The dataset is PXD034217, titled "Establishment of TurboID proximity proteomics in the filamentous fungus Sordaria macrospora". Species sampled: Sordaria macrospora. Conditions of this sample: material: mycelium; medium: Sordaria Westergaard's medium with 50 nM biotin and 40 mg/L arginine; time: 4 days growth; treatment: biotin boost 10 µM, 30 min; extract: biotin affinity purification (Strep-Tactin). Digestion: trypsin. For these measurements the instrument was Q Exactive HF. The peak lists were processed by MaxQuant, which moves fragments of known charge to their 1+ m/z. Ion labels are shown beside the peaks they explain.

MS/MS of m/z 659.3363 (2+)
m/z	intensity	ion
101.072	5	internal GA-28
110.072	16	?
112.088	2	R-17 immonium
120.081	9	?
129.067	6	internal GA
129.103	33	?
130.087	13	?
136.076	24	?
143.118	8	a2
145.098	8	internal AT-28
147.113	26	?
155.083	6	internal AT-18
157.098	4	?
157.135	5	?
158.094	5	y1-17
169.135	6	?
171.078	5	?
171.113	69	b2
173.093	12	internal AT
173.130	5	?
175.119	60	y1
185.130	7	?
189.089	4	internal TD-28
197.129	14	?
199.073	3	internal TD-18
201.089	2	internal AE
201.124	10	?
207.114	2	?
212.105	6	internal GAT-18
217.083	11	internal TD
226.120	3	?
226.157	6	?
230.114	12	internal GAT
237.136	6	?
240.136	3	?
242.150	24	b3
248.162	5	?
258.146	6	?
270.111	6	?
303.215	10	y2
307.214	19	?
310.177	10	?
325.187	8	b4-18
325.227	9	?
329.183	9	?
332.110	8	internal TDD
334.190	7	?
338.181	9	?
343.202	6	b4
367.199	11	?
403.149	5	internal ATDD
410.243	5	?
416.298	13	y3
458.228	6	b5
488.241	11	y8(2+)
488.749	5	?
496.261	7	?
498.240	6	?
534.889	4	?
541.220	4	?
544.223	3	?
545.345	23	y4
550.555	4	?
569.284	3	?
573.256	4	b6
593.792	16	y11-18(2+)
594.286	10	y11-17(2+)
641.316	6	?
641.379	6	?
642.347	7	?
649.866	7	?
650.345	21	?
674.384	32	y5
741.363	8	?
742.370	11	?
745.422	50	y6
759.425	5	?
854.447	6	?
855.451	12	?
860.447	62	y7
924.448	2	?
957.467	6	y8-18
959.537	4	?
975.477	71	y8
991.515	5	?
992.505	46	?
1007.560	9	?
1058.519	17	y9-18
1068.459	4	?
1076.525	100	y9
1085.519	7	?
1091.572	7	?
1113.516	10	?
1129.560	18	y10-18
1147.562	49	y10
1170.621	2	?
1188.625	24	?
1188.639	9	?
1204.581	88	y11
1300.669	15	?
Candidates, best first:
- LGATDDAEELKR, probability 0.99
Mods: none; Error: +0.6 ppm; Explained intensity: 61%; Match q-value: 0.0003; Source protein: non-specific serine/threonine protein kinase (SMACR_02921, A0A8S8ZXD3); Location: 545-556